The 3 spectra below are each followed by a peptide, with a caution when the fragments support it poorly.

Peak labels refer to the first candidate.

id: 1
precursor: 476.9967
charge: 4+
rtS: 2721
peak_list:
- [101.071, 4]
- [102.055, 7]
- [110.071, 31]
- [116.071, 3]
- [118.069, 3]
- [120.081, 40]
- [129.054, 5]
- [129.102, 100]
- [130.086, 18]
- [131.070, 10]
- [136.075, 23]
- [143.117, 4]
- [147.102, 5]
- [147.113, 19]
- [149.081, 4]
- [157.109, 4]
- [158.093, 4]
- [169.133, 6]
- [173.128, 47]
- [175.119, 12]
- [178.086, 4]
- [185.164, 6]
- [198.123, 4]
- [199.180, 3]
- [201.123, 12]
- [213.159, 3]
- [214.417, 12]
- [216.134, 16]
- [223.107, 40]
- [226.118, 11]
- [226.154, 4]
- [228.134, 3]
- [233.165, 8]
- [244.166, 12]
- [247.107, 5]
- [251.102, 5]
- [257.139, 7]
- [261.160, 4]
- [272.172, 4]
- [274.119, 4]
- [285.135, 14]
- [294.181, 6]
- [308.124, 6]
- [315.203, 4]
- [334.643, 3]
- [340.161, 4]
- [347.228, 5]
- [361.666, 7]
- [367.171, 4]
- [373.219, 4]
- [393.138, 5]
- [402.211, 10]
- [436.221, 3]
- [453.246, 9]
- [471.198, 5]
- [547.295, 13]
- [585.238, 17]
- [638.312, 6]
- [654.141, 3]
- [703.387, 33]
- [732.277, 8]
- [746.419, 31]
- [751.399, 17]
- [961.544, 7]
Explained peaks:
- y1, 147.11
- y2, 294.18
- y4^2, 261.16
- y6, 746.42
- y8, 961.54
- b2, 285.14
- b4, 471.20
- b5, 585.24
- b6, 732.28
- y1-H2O, 129.10
- y1-NH3, 130.09
- a2, 257.14
- int PQN, 340.16
- int PQNL, 453.25
- imm(Q), 101.07
- imm(E), 102.06
- imm(H), 110.07
- imm(F), 120.08
Proposed peptides:
* HFGENM(+15.99)VISKPQNLFK [0.99]
Backbone bonds with an ion: 9 of 15 | From protein: Myb-binding protein 1A (Mybbp1a, Q7TPV4)

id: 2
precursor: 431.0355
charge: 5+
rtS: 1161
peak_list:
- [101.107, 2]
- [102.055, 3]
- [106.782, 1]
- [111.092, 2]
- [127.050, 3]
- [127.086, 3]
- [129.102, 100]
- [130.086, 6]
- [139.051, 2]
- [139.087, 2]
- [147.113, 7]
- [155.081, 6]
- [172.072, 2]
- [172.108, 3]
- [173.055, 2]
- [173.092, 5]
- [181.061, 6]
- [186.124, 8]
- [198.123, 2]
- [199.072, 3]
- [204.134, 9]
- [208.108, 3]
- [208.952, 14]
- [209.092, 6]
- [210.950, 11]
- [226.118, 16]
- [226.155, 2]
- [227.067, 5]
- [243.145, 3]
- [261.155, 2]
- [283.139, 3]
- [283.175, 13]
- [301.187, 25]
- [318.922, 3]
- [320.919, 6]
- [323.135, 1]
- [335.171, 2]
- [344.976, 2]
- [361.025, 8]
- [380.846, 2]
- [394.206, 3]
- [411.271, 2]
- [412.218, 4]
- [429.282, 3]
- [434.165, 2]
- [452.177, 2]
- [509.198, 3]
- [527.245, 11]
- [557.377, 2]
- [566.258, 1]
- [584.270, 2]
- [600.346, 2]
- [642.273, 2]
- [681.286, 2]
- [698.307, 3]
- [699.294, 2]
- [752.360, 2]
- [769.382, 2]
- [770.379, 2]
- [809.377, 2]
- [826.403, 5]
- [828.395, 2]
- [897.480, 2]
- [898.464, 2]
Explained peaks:
- y1, 147.11
- y2, 204.13
- y3, 301.19
- y4, 429.28
- y5, 557.38
- b2, 226.16
- b3, 283.18
- b4, 411.27
- b8, 826.40
- y1-H2O, 129.10
- y1-NH3, 130.09
- y2-H2O, 186.12
- y8-H2O, 897.48
- y8-NH3, 898.46
- b8-NH3, 809.38
- a1, 101.11
- int PGKE, 412.22
- int PGKED, 527.25
- int PGKEDG, 584.27
- imm(E), 102.06
Proposed peptides:
* KPGKEDGNKPGKEDNKKPGK [0.90]
Backbone bonds with an ion: 9 of 19 | From protein: Immunoglobulin G-binding protein A (spa, P38507)

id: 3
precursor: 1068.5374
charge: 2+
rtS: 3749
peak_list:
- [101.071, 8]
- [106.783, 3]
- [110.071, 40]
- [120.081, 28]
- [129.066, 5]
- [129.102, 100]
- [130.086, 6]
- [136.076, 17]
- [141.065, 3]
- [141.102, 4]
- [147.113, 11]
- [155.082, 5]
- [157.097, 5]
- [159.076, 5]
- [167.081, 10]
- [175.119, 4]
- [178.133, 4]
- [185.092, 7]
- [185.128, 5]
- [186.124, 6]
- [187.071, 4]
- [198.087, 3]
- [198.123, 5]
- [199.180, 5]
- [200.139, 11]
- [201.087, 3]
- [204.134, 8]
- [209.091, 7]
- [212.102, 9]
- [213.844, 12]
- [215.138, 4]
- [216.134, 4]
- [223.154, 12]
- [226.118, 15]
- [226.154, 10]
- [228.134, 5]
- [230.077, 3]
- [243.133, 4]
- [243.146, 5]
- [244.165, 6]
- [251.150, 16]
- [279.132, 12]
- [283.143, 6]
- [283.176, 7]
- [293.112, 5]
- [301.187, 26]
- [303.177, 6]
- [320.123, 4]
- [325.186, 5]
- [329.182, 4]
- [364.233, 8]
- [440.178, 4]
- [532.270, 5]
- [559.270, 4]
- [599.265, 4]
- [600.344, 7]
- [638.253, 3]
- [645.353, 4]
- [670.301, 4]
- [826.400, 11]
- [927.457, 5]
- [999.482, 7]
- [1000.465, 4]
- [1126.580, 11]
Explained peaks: no ion series assigned
Proposed peptides: none found

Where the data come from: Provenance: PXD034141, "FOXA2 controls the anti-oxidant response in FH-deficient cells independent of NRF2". This one is from Mus musculus. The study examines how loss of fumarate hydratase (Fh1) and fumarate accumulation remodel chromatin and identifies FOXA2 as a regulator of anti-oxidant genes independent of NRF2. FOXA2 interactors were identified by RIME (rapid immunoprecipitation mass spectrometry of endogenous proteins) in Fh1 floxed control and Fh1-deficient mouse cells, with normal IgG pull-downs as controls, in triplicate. Protease for the digest: trypsin. Acquisition details: instrument Q Exactive HF, fragmentation HCD.